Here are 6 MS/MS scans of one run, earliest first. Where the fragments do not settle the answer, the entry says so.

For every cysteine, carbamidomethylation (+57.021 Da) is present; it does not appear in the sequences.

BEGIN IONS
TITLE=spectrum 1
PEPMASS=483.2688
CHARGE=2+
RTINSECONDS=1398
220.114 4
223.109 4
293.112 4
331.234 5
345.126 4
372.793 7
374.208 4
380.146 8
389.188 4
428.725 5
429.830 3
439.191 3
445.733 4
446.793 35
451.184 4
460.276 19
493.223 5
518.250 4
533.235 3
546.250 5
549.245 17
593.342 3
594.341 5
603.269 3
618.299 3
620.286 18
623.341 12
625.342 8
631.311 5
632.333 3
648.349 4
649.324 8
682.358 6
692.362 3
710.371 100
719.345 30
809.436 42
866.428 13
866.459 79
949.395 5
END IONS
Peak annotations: y3 = 331.234, y4 = 460.276, y5 = 623.341, y6 = 710.371, y7 = 809.436, y8 = 866.459, y6-H2O = 692.362, internal YE = 293.112, internal SYE = 380.146
Candidate peptides:
  VGVSYELAK | 0.99
Formula: C44H72N10O14; Matched intensity: 54%; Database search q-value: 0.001; Order not fixed by the main ion series: L7-K9

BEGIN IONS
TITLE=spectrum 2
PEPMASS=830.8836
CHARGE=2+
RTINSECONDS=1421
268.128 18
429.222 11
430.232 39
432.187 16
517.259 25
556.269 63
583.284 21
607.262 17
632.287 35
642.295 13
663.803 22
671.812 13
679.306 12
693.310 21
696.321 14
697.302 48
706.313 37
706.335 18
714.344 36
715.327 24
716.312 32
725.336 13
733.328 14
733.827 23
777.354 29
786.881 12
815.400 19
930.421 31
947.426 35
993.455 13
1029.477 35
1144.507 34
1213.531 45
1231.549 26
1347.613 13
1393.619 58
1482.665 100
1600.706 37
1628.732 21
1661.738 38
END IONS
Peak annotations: y5 = 430.232, y6 = 517.259, y7 = 632.287, y10 = 947.426, y14 = 1347.613, b5 = 556.269, b7 = 714.344, b8 = 815.400, b9 = 930.421, b10 = 1029.477, b11 = 1144.507, b12 = 1231.549, b7-H2O = 696.321, b7-NH3 = 697.302, b12-H2O = 1213.531, b15-H2O = 1482.665
Candidate peptides:
  VDVNQGTTDVDSPTAAA | 0.99
Formula: C67H109N19O30; Matched intensity: 53%; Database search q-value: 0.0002; Order not fixed by the main ion series: V1-V3, N4-Q5, G6-T7, P13-A17

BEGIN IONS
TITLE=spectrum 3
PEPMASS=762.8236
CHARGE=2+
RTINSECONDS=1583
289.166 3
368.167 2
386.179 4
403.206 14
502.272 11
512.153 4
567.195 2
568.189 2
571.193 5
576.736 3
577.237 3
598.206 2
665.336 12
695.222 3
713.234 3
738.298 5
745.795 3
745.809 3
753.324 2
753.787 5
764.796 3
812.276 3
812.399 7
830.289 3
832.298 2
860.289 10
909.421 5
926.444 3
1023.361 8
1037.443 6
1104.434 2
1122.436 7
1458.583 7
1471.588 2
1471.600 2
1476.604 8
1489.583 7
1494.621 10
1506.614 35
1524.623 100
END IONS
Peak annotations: y2 = 289.166, y3 = 403.206, y4 = 502.272, y5 = 665.336, y6 = 812.399, y7 = 926.444, y9++ = 576.736, b5 = 512.153, b7 = 713.234, b8 = 860.289, b9 = 1023.361, b10 = 1122.436, y3-NH3 = 386.179, y7-NH3 = 909.421, b7-H2O = 695.222, b10-H2O = 1104.434, precursor = 1524.623, y9++ 13C = 577.237
Candidate peptides:
  SGDLDSNFYVNNR and an aluminium ion in place of three protons (+23.958 Da), position not fixed by the fragments | 0.90

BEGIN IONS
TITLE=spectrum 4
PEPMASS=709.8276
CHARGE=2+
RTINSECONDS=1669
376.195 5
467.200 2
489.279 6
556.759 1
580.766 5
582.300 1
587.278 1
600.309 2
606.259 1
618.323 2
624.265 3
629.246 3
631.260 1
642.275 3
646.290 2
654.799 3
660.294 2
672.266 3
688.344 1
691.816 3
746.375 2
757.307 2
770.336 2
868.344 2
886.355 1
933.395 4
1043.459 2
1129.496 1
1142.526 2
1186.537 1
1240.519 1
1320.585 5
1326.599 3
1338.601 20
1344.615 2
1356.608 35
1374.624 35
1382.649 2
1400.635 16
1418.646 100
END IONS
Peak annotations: y4 = 376.195, y5 = 489.279, y6 = 642.275, y8 = 770.336, y9 = 933.395, y9++ = 467.200, y13++ = 660.294, b10 = 1043.459, y6-H2O = 624.265, y12-H2O = 1186.537, precursor = 1418.646
Candidate peptides:
  VDGTLYGAELGGSR with an aluminium ion in place of three protons (+23.958 Da) (unlocalised) | 0.40
  anything else | 0.60

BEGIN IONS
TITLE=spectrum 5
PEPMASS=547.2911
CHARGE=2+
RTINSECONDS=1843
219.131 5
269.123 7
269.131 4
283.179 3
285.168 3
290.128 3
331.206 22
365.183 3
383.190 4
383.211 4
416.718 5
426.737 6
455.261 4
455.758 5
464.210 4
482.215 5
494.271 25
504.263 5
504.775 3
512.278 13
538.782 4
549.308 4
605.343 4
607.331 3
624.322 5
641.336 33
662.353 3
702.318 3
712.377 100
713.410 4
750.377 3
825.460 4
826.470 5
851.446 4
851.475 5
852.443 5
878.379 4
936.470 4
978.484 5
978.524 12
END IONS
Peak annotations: y3 = 331.206, y4 = 494.271, y5 = 641.336, y6 = 712.377, y7 = 825.460, b3 = 269.123, b4-NH3 = 365.183, precursor-NH3++ = 538.782
Candidate peptides:
  ANT(-h2o)IAFYGVR | 0.85
  anything else | 0.15
Formula: C51H76N14O13; Matched intensity: 56%; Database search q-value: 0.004; Order not fixed by the main ion series: A1-T3, G8-R10

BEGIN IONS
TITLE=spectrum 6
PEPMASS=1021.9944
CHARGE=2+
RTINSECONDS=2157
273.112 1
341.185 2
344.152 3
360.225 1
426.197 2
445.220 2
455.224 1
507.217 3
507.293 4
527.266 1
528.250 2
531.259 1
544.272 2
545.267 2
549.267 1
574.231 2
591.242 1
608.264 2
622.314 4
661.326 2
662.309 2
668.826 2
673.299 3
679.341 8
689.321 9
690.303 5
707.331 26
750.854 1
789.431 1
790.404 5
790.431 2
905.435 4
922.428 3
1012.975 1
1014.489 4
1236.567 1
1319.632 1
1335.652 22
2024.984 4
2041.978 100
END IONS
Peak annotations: y3 = 360.225, y4 = 507.293, y5 = 622.314, y7 = 790.404, y12++ = 668.826, b6 = 544.272, b7 = 707.331, b9 = 905.435, y12-NH3 = 1319.632, b4-H2O = 341.185, b5-H2O = 455.224, b7-H2O = 689.321, b7-NH3 = 690.303, b12-NH3 = 1236.567, a7 = 679.341, precursor-H2O++ = 1012.975
Candidate peptides:
  VTGTNAYPTFSNPAN(deam)FNVK | 0.85
  anything else | 0.15
Formula: C92H135N23O30; Matched intensity: 32%; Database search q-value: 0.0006; Order not fixed by the main ion series: V1-A6, P8-T9, F10-N12, P13-A14, N17-K19

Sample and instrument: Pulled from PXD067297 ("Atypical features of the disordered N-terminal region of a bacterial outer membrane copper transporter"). The sample was sourced from Caulobacter vibrioides NA1000. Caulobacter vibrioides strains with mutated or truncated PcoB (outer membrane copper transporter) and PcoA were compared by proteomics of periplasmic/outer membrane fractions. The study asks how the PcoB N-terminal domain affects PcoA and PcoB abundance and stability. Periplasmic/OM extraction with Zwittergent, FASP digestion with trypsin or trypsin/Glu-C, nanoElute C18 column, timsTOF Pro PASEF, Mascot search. Sample conditions: strain: NA1000; medium: PYE. Cleaved with trypsin. The spectra were recorded on timsTOF Pro.